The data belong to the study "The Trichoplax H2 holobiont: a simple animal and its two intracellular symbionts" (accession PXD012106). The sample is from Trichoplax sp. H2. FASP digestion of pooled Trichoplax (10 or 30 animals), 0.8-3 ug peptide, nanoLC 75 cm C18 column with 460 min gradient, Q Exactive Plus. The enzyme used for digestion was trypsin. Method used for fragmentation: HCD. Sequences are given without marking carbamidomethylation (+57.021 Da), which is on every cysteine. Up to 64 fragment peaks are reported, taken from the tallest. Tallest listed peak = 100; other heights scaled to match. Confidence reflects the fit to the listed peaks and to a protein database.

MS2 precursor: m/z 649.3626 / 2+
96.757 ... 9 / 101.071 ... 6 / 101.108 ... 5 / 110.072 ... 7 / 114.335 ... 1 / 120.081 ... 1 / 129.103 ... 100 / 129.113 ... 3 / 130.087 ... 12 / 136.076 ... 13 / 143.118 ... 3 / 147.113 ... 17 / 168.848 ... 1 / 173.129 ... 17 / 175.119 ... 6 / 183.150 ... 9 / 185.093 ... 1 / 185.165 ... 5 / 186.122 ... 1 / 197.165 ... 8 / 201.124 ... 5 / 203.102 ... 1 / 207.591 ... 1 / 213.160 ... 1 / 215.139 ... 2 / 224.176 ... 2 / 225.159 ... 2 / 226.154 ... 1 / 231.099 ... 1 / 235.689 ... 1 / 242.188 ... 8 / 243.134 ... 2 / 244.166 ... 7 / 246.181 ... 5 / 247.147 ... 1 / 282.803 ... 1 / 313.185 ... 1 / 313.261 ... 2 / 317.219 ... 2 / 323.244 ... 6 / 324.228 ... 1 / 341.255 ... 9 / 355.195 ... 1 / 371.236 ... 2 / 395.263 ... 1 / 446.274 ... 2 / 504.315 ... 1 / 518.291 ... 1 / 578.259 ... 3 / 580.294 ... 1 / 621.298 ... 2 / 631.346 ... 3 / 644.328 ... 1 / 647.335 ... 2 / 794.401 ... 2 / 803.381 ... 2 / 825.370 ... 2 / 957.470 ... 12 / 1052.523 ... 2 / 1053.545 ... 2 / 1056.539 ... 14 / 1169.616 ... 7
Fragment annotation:
147.113: y1 +K
246.181: y2 +V
317.219: y3 +A
647.335: y6 +NSE
794.401: y7 +F
957.470: y8 +Y
1056.539: y9 +V
1169.616: y10 +L
242.188: b2 +KL
341.255: b3 +V
504.315: b4 +Y
129.103: y1-H2O
130.087: y1-NH3
224.176: b2-H2O
225.159: b2-NH3
323.244: b3-H2O
324.228: b3-NH3
101.108: a1
313.261: a3
120.081: immonium F
136.076: immonium Y
Suggested sequence: KLVYFNSEAVK
ID confidence: 99%
Chemical formula: C61H96N14O17; Matched intensity: 64%; Bonds covered: 8 of 10; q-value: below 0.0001; Source protein: Uncharacterized protein (TRIADDRAFT_50539, B3S1J2); Location: 224-234; Order taken from the database: N6-E8